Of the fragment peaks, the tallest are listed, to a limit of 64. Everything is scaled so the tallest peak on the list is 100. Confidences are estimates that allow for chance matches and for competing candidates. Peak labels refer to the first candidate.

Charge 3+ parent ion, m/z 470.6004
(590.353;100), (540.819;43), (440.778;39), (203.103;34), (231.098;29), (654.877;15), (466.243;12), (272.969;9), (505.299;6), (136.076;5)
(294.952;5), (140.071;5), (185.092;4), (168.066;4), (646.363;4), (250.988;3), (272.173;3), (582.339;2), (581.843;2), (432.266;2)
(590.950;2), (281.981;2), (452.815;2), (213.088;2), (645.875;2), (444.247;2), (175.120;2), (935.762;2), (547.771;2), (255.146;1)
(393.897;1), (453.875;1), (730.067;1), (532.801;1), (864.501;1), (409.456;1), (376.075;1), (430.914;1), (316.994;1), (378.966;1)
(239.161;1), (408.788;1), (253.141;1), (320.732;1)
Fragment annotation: 175.120 (y1) | 203.103 (a2) | 213.088 (b2-H2O) | 231.098 (b2) | 255.146 (y2-NH3) | 272.173 (y2) | 432.266 (y7-NH3 2+) | 440.778 (y7 2+) | 505.299 (y8 2+) | 540.819 (y9 2+) | 581.843 (y10-NH3 2+) | 590.353 (y10 2+) | 645.875 (y11-H2O 2+) | 646.363 (y11-NH3 2+) | 654.877 (y11 2+)
Putative peptide: TEVAEPRNKLPR
Probability: 99%
Alternatives: none close
Chemical formula: C60H104N20O19
Bonds covered: 7 of 11
Stretches of unproven order: P6-L10

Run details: The sample derives from Homo sapiens. Proteins were cut into peptides with trypsin. The technique used to fragment the peptides was HCD.